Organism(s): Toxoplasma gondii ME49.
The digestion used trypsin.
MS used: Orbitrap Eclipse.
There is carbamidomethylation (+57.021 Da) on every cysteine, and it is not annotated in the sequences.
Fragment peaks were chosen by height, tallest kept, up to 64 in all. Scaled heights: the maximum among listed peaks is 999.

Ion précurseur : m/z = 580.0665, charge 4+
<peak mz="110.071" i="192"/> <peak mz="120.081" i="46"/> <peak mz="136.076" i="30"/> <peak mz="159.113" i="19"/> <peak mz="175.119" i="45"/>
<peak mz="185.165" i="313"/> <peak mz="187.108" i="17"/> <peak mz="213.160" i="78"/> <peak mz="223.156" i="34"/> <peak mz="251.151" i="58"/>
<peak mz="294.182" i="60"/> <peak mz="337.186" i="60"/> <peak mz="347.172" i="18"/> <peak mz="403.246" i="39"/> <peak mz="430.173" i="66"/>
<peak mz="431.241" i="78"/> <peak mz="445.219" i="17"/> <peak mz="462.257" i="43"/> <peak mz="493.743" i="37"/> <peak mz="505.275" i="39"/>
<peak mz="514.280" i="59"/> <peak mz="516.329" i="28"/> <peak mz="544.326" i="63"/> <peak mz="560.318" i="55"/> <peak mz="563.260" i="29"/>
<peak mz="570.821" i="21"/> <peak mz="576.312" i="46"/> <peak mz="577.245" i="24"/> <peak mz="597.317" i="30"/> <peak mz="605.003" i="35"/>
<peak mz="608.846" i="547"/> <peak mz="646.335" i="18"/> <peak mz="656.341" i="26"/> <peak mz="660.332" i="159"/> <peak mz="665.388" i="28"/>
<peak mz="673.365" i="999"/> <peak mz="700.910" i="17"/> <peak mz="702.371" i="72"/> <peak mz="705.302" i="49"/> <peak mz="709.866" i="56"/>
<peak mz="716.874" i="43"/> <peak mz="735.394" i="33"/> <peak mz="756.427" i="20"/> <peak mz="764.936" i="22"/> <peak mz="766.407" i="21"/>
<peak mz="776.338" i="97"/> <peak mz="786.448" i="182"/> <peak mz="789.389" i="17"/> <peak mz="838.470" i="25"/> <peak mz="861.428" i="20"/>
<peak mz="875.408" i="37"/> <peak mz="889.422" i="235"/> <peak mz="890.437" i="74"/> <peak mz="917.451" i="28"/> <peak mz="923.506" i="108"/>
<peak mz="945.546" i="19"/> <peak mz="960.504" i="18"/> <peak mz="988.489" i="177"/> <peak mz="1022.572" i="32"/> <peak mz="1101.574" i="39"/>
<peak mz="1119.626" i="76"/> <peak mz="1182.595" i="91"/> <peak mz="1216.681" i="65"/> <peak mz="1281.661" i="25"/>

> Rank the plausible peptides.
LVYEHFQALPPVHLPAATSAR
ID confidence: very high, 99%

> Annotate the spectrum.
110.071 imm(H) | 120.081 imm(F) | 136.076 imm(Y) | 175.119 y1 | 185.165 a2 | 213.160 b2 | 223.156 internal-HL-CO | 251.151 internal-HL | 294.182 internal-PPV | 337.186 y7^2 | 347.172 internal-FQA | 430.173 internal-YEH | 431.241 internal-PPVH | 462.257 y9^2 | 544.326 internal-PPVHL | 560.318 y11^2 | 576.312 y6 | 577.245 internal-YEHF | 605.003 b16^3 | 608.846 y12^2 | 656.341 y7-NH3 | 665.388 y13^2 | 673.365 y7 | 700.910 y14^2 | 702.371 y19^3 | 735.394 y20^3 | 756.427 y15-NH3^2 | 764.936 y15^2 | 766.407 b13^2 | 786.448 y8 | 789.389 b6 | 838.470 y16^2 | 917.451 b7 | 923.506 y9 | 988.489 b8 | 1022.572 y10 | 1101.574 b9 | 1119.626 y11 | 1216.681 y12